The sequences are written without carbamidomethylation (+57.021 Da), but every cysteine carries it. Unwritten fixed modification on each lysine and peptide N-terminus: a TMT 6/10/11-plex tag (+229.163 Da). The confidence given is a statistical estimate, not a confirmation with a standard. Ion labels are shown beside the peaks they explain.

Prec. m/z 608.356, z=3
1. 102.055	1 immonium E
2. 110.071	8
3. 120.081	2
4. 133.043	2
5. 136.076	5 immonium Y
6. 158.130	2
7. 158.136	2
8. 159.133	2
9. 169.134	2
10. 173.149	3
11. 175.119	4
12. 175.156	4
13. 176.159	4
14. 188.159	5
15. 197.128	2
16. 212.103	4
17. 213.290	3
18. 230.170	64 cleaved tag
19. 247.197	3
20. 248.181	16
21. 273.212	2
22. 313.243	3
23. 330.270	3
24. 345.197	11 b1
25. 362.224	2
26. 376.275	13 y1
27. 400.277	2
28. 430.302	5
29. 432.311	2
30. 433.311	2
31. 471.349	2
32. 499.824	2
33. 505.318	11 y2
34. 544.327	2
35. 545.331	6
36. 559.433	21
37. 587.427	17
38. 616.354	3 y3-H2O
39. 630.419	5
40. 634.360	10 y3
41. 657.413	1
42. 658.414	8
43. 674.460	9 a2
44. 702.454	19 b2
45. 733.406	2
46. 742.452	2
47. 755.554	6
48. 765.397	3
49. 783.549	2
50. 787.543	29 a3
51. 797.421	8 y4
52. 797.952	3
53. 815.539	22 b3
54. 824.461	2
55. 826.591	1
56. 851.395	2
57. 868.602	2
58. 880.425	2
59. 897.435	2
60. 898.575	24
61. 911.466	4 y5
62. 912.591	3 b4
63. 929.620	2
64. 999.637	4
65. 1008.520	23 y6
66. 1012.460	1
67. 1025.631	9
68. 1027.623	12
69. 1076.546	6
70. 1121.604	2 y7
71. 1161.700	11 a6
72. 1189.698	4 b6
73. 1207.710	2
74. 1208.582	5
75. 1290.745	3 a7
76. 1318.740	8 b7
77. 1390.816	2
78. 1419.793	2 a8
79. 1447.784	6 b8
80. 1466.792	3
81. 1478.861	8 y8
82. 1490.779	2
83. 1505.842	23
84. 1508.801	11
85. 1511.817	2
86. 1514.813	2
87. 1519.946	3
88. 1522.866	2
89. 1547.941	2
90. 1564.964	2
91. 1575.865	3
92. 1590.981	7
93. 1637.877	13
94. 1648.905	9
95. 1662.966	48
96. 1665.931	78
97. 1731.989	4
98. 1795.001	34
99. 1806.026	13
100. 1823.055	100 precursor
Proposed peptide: DKLPNYEEK [0.99]
Calculated monoisotopic mass: 1822.0445 Da; Intensity explained: 43%; Bonds covered: 8 of 8; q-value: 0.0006; Protein: Acireductone dioxygenase (ADI1, Q9BV57); Organism: Homo sapiens; Residues whose order the peaks leave open: none

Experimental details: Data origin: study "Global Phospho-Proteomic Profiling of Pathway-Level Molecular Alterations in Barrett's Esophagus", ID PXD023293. Species sampled: Homo sapiens. Sample conditions: material: esophageal biopsy; multiplexed: Barrett's esophagus, paired adjacent normal and non-Barrett's control biopsies. The protease used was trypsin. The instrument in this experiment was Q Exactive HF-X. The peak lists were processed by MaxQuant, which moves fragments of known charge to their 1+ m/z.